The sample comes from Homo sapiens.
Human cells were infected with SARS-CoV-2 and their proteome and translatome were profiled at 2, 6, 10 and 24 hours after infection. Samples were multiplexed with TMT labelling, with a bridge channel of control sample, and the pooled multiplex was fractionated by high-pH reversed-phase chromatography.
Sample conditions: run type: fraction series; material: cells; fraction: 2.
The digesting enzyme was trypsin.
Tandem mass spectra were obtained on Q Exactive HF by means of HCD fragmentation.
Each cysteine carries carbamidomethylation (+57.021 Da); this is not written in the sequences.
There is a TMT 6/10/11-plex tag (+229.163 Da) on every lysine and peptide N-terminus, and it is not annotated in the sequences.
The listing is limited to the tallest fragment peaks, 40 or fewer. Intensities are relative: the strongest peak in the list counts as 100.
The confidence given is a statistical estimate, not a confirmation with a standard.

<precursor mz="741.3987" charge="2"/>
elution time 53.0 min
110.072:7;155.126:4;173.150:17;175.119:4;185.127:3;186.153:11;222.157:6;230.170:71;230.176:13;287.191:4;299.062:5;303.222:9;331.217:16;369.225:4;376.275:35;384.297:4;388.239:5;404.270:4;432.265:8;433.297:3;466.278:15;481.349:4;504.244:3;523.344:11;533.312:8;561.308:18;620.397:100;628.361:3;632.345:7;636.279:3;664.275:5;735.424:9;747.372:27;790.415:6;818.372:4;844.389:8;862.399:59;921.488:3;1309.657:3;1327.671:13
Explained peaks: {"376.28": "y1", "523.34": "y2", "620.40": "y3", "735.42": "y4", "921.49": "y6", "331.22": "b1", "432.27": "b2", "561.31": "b3", "632.35": "b4", "747.37": "b5", "862.40": "b6", "844.39": "b6-H2O", "303.22": "a1", "404.27": "a2", "533.31": "a3", "230.17": "tag ion"}
Proposed peptides:
1. TTEADDPFK (0.99)
Modifications: only the fixed ones; Precursor mass error: +0.9 ppm; Intensity explained: 72%; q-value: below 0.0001; From protein: SPARC-related modular calcium-binding protein 1 (SMOC1, Q9H4F8); Residues: 300-308; Observed mass: 1480.783 Da; Order not fixed by the main ion series: none